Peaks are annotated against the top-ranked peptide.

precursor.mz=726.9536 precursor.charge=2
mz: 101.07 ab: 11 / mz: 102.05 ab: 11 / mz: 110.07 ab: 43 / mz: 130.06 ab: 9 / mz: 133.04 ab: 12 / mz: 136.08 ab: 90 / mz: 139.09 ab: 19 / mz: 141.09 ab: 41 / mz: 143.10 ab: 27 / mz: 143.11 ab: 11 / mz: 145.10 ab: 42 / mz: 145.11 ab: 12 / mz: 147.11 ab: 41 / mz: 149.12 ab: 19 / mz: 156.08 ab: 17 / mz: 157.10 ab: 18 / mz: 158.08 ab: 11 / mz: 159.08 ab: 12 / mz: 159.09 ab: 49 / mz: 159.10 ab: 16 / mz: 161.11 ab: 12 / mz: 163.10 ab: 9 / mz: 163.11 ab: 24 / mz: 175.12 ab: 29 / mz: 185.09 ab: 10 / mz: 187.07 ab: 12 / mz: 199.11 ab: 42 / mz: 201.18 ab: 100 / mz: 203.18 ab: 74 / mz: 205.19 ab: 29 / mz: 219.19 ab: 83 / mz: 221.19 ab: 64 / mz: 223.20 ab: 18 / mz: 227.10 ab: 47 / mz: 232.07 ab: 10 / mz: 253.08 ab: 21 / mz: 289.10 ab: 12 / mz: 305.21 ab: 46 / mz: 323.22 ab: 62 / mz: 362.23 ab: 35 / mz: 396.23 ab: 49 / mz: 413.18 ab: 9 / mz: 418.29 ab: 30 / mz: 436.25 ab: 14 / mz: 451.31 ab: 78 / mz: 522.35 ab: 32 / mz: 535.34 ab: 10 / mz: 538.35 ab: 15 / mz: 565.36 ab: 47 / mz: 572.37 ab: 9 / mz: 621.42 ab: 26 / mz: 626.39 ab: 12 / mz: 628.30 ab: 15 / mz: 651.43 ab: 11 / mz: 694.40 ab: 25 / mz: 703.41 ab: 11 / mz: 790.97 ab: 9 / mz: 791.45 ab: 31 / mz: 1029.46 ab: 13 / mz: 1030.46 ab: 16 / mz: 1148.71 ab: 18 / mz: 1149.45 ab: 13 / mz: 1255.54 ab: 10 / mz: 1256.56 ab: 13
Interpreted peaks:
* 451.31 = y1 +K[iTRAQ8plex]
* 538.35 = y2 +S
* 651.43 = y3 +I
* 362.23 = b1 +[iTRAQ8plex]-G
* 572.37 = b3 +PI
* 703.41 = b4 +M
* 305.21 = intact tag
Call: [iTRAQ8plex]-GPIMVISK[iTRAQ8plex]
ID confidence: medium
Runners-up: none close

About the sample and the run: Taxonomy: Penaeus vannamei. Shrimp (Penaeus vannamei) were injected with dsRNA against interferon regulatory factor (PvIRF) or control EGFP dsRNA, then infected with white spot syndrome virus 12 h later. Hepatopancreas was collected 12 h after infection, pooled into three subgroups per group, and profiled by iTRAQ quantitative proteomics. Conditions of this sample: material: hepatopancreas; treatment: white spot syndrome virus infection; time: 12 h post infection. The digesting enzyme was trypsin. Note that the instrument was Q Exactive HF.